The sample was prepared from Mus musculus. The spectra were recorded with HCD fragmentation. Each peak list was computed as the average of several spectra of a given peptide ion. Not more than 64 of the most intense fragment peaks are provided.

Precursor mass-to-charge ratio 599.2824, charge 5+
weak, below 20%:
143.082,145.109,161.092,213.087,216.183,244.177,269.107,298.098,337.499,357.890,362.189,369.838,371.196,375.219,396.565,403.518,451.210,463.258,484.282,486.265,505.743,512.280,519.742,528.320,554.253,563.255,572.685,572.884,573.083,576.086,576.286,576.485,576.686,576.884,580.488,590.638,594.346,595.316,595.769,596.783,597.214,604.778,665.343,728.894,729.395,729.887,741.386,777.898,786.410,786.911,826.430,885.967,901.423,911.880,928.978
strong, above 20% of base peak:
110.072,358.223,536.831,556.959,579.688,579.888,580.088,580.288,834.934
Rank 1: [iTRAQ4plex]-VMHTQC[Carbamidomethyl]HSTPDS[Phospho]AEDVRK[iTRAQ4plex]LC[Carbamidomethyl]PR
Reliability: 98%
Formula: C114[13C]6H199N38[15N]2O41PS3
Monoisotopic mass: 2991.3758 Da
Explained intensity: 74%
Backbone bonds with an ion: 10 of 21
Protein: Alpha-2-HS-glycoprotein (Ahsg, P29699)
Location: 127-148
Protein's organism: Mus musculus
Residues whose order the peaks leave open: T4-Q5, T9-S12, A13-E14, V16-R22
Explained peaks: 110.07 -> imm H, 145.11 -> tag ion, 213.09 -> internal PD, 216.18 -> a1, 244.18 -> b1, 269.11 -> internal MH, 298.10 -> internal C[Carbamidomethyl]H, 358.22 -> y7+++, 362.19 -> b5-H2O++, 371.20 -> b5++, 375.22 -> b2, 396.57 -> y8+++, 451.21 -> b6++, 463.26 -> y10+++, 484.28 -> a3, 512.28 -> b3, 519.74 -> b7++, 528.32 -> y7-NH3++, 536.83 -> y7++, 554.25 -> b8-H2O++, 563.26 -> b8++, 579.69 -> precursor-H3PO4^5, 579.89 -> precursor-H3PO4^5 isotope, 580.09 -> precursor-H3PO4^5 2nd isotope, 580.29 -> precursor-H3PO4^5 3rd isotope, 594.35 -> y8++, 595.32 -> b4-H2O, 604.78 -> b9-H2O++, 728.89 -> y11-H3PO4++, 729.40 -> y11-H3PO4++ isotope, 729.89 -> y11-H3PO4++ 2nd isotope, 741.39 -> b5, 786.41 -> y12-H3PO4++, 786.91 -> y12-H3PO4++ isotope, 834.93 -> y13-H3PO4++, 901.42 -> b6, 911.88 -> b15-H3PO4++, 928.98 -> y15-H3PO4++